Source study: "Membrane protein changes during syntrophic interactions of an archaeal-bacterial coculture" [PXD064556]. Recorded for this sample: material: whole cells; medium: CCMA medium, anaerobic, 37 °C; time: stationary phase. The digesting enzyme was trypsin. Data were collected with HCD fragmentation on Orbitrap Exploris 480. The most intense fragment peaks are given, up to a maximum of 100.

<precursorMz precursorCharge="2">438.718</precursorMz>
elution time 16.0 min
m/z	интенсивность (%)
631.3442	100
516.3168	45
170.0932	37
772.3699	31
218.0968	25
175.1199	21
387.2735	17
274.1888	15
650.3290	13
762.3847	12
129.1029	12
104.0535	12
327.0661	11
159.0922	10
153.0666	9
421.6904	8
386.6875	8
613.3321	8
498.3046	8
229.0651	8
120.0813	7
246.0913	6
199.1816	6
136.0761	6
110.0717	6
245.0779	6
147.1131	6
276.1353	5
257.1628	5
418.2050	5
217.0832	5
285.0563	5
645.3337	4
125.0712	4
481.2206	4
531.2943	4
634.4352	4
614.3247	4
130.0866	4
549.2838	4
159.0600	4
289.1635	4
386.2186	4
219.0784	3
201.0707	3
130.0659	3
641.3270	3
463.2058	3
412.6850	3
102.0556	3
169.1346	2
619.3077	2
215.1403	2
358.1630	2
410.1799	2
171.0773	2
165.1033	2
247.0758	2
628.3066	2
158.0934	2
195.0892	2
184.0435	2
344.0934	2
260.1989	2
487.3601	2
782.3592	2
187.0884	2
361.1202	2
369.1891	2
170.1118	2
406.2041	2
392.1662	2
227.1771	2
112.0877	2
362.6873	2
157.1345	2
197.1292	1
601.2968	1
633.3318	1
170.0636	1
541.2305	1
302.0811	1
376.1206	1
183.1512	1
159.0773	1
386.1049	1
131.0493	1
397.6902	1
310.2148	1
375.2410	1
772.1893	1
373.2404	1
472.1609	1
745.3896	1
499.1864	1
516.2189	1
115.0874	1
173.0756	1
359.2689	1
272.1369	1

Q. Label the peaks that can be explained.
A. y5 631.3442, y4 516.3168, a2 218.0968, y1 175.1199, y3 387.2735, y2 274.1888, y6 762.3847, M immonium 104.0535, y5-H2O 613.3321, y4-H2O 498.3046, b2-NH3 229.0651, b2 246.0913, DE internal 245.0779, y2-NH3 257.1628, DE-CO internal 217.0832, E immonium 102.0556, DEI internal 358.1630, MD internal 247.0758, y1-NH3 158.0934, b3-NH3 344.0934, b3 361.1202, R-NH3 immonium 112.0877, MDE internal 376.1206

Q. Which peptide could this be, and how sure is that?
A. NMDEIVR (99%)
Another precursor seems to contribute: HGQSAWNLENR (3+), giving b2 195.0892, y2 289.1635, b4 410.1799, y3 418.2050, b5 481.2206, y4 531.2943, y5 645.3337